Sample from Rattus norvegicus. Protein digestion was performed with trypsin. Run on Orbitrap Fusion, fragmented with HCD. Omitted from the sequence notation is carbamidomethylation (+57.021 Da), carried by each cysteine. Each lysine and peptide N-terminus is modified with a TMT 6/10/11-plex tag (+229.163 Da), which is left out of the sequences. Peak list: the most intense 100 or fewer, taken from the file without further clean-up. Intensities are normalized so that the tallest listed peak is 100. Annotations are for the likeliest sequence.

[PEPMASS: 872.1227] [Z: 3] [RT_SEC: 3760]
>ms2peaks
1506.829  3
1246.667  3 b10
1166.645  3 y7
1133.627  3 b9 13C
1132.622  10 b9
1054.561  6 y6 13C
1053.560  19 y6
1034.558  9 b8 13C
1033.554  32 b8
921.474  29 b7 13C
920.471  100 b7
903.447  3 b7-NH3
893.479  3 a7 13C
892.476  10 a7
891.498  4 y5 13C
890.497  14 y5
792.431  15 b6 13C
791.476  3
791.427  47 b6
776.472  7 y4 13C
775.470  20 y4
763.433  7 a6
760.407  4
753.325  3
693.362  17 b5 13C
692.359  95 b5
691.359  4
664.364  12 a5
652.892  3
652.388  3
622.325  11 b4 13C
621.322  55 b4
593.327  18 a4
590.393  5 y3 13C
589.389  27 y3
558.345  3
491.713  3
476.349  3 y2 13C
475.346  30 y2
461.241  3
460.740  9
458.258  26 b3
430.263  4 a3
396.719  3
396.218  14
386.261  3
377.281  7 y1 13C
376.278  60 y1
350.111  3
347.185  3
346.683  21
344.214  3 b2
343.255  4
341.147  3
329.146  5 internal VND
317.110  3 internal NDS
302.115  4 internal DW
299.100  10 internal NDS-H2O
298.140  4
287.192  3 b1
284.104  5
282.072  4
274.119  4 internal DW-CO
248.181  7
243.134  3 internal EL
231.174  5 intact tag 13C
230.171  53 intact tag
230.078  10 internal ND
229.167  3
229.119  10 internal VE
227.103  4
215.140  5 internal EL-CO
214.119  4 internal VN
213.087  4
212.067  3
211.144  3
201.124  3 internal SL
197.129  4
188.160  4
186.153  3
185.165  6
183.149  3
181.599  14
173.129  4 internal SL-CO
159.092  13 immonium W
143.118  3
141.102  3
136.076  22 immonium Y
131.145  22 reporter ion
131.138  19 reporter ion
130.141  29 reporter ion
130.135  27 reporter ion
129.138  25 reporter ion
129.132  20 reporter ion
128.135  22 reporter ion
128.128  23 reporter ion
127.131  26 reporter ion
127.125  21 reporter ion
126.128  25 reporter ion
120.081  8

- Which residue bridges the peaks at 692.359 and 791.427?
  The spacing comes out at 99.068. That corresponds to valine (V), residue mass 99.068.

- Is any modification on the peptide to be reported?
  None.

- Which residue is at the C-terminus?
  That is lysine (K).

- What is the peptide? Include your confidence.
  * GGNYAVELVNDSLYDWNVK (prob. 0.99)

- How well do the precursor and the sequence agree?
  The theoretical m/z is 872.1233, which gives an error of -0.7 ppm.